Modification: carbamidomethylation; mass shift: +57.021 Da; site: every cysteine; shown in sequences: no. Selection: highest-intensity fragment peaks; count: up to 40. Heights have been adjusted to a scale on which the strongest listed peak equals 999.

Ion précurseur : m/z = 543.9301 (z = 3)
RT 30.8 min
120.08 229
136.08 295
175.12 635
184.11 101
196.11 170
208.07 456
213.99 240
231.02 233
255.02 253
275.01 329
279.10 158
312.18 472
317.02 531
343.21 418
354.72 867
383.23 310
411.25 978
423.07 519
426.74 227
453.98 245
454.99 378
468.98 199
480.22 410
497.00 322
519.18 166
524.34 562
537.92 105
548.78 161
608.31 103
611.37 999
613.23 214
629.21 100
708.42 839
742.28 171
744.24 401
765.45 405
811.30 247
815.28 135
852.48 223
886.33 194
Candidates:
#1 KQ(deam)EYDEAGPSIVHR (uncertain)
#2 KQEYDEAGPSIVHR with an M+1 precursor (outside chance)
A deamidated peptide is hard to tell from a heavier isotope of the unmodified one.
Measured neutral mass: 1628.768 Da
Labelled peaks (top candidate): 175.12 -> y1; 312.18 -> y2; 411.25 -> y3; 524.34 -> y4; 611.37 -> y5; 708.42 -> y6; 354.72 -> y6(2+); 765.45 -> y7; 383.23 -> y7(2+); 279.10 -> internal-YD; 136.08 -> imm(Y)

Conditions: Taxon: Homo sapiens. Fragmentation used: HCD.